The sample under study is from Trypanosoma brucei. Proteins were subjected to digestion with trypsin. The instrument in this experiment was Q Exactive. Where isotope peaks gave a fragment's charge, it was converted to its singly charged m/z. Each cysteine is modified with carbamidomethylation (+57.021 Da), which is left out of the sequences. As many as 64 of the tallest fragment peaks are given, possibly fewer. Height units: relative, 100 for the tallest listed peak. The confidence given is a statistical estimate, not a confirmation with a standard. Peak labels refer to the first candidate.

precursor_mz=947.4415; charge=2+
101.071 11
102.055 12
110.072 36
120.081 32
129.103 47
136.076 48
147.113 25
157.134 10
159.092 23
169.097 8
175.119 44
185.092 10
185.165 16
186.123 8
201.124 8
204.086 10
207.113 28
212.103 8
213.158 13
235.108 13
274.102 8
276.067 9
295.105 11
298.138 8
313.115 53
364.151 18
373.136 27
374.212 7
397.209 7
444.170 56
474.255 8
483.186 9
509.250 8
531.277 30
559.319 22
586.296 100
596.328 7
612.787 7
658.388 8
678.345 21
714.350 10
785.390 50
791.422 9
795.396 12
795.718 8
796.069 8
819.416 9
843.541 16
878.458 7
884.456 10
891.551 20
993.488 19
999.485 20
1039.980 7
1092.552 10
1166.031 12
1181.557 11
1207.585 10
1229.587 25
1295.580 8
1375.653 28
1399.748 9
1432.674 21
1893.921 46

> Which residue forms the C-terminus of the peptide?
That is arginine (R).

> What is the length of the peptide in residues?
16 amino acid residues.

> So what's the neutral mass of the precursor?
Mass (neutral) 1892.868 Da, computed as (m/z − 1.00728) × 2.

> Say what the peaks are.
101.071: imm(Q), 120.081: imm(F), 175.119: y1, 185.165: a2, 213.158: b2, 374.212: y3, 586.296: y5, 714.350: y6, 785.390: y7, 884.456: y8, 999.485: y9, 1229.587: y11-CH4SO

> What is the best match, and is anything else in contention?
{"LVDCIFM(ox)DVAQPDQAR": "99%"}

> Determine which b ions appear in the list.
b2.